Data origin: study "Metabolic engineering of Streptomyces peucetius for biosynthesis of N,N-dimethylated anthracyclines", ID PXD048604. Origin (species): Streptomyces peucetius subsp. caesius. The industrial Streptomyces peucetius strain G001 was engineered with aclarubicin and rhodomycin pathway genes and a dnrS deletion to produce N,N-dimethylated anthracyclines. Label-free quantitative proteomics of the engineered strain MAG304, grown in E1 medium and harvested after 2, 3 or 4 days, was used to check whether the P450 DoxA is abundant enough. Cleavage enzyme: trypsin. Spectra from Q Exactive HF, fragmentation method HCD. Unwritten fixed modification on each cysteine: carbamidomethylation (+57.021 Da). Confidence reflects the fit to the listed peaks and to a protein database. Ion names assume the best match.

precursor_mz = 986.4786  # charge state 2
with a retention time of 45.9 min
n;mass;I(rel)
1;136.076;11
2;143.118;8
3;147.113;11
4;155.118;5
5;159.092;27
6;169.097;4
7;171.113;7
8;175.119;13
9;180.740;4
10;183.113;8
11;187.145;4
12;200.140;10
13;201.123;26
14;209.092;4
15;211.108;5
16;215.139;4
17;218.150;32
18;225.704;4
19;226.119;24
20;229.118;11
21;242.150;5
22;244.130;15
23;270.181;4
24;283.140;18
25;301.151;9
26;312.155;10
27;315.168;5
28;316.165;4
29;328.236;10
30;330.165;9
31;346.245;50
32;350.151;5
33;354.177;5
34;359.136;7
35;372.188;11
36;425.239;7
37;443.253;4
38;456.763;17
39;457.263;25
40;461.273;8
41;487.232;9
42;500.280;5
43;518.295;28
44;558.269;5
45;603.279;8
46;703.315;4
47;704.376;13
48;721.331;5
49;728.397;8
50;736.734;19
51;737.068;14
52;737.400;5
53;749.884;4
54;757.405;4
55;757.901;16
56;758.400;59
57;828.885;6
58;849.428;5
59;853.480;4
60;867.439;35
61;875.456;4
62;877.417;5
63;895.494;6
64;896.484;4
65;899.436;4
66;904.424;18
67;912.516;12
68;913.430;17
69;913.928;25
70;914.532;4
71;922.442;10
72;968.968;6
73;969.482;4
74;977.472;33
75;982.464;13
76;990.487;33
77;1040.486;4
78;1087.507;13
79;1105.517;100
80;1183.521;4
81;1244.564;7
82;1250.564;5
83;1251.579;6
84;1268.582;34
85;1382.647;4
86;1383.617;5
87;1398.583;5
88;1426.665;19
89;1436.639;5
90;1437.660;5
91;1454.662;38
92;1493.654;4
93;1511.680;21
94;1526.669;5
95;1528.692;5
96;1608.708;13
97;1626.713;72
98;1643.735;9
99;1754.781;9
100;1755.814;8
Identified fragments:
ion	m/z
y1 +K	147.113
y2 +A	218.150
y3 +K	346.245
y4 +D	461.273
y5 +G	518.295
y6 +W	704.376
y7 +Y	867.439
y8 +D	982.464
y10 +FD	1244.564
b2 +EV	229.118
b3 +T	330.165
b4 +L	443.253
b6 +ER	728.397
b7 +F	875.456
b8 +D	990.487
b9 +D	1105.517
b10 +Y	1268.582
b11 +W	1454.662
b12 +G	1511.680
b13 +D	1626.713
b15^2 +KA	913.430
y2-H2O	200.140
y3-H2O	328.236
y5-H2O	500.280
y7-H2O	849.428
y11-H2O	1382.647
b2-H2O	211.108
b3-H2O	312.155
b4-H2O	425.239
b8-NH3^2	487.232
b9-H2O	1087.507
b10-H2O	1250.564
b11-H2O	1436.639
b13-H2O	1608.708
b15-H2O^2	904.424
a2	201.123
a11	1426.665
precursor-H2O^2	977.472
int(TL-CO)	187.145
int(TL)	215.139
int(DK)	244.130
int(GDK)	301.151
int(DKA)	315.168
int(YW)	350.151
int(WGD)	359.136
int(GDKA)	372.188
immonium Y	136.076
immonium W	159.092
b15^2 iso1	913.928
Candidate peptides: {"EVTLERFDDYWGDKAK": "firm, 99%"}
Modified residues: none; Precursor error: +2.7 ppm; Explained intensity: 67%; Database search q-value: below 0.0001; Order taken from the database: E1-V2, E5-R6